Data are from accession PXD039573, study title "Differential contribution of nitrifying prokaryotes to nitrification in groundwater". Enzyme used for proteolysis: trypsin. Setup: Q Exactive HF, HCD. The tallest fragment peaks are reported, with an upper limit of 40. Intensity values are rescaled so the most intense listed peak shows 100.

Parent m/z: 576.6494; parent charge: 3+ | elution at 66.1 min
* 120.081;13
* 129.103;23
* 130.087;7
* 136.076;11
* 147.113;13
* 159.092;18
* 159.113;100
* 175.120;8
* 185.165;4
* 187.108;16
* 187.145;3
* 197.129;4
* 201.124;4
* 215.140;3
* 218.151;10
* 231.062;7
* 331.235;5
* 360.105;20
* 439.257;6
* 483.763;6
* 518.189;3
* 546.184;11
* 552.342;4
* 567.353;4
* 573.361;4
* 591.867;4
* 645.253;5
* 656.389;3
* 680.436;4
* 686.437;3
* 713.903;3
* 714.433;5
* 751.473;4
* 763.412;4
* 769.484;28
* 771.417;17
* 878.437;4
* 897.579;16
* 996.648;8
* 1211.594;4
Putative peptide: SVDDEWVKPVLELAK (confidence 0.99)
Calculated mass: 1726.9142 Da | Error: +7.1 ppm | Cleavages seen: 11 of 14 | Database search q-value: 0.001 | Measured neutral mass: 1726.926 Da | Stretches of unproven order: S1-V2, P9-V10, L11-E12
Explained peaks: y1 = 147.11; y2 = 218.15; y3 = 331.24; y5 = 573.36; y7 = 769.48; y8 = 897.58; y9 = 996.65; y10^2+ = 591.87; y11^2+ = 656.39; y12^2+ = 713.90; y13^2+ = 771.42; b2 = 187.11; y1-H2O = 129.10; y1-NH3 = 130.09; y2-NH3 = 201.12; y7-H2O = 751.47; a2 = 159.11; int PV = 197.13; int DD = 231.06; int DDE = 360.11; int PVLE = 439.26; int DDEW = 546.18; int PVLEL = 552.34; Imm-W = 159.09